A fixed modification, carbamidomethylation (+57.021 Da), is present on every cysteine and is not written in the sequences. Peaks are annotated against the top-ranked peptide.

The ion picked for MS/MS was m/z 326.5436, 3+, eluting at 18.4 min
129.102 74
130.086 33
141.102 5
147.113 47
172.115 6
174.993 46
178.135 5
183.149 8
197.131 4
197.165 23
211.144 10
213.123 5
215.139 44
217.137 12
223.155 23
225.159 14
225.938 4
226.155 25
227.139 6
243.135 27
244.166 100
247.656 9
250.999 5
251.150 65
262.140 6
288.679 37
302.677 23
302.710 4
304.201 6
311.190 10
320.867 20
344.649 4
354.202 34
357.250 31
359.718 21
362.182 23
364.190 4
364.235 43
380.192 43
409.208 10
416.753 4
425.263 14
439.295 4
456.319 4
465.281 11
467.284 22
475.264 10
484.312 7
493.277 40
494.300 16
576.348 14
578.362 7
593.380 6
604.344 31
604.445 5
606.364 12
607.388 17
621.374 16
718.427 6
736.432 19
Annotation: 147.113: y1 | 244.166: y2 | 357.250: y3 | 247.656: y4(2+) | 607.388: y5 | 304.201: y5(2+) | 736.432: y6 | 425.263: y7(2+) | 484.312: b4 | 621.374: b5 | 311.190: b5(2+) | 129.102: y1-H2O | 130.086: y1-NH3 | 226.155: y2-H2O | 227.139: y2-NH3 | 718.427: y6-H2O | 359.718: y6-H2O(2+) | 416.753: y7-NH3(2+) | 225.159: b2-NH3 | 354.202: b3-NH3 | 467.284: b4-NH3 | 604.344: b5-NH3 | 302.677: b5-NH3(2+) | 456.319: a4 | 593.380: a5 | 320.867: parent-NH3(3+) | 183.149: LP-CO internal | 211.144: LP internal | 215.139: LE-CO internal | 223.155: LH-CO internal | 243.135: LE internal | 251.150: LH internal | 362.182: ELH-H2O internal | 364.235: LHL internal | 380.192: ELH internal | 493.277: LELH internal
Candidate: KLELHLPK, 0.99
Theoretical neutral mass: 976.6070 Da | Error: +2.1 ppm | Intensity explained: 78% | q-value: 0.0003 | Protein: Kallistatin (SERPINA4, P29622) | Residues: 313-320 | Precursor neutral mass: 976.609 Da | Residues the ladder does not order: none

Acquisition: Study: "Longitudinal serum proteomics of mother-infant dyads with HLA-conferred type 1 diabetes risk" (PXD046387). The sample under study is from Homo sapiens. Serum diluted in 8 M urea, reduced (DTT), alkylated (IAA), trypsin digested, SepPak desalted; 500 ng on EASY-nLC 1200 with 40 cm C18 column, Q Exactive HF, data-dependent top-15 HCD. Conditions of this sample: material: cord blood serum; clinical group: HLA-conferred type 1 diabetes risk; time: birth. The peptides result from digestion with trypsin. MS/MS on Q Exactive HF, fragmentation by HCD.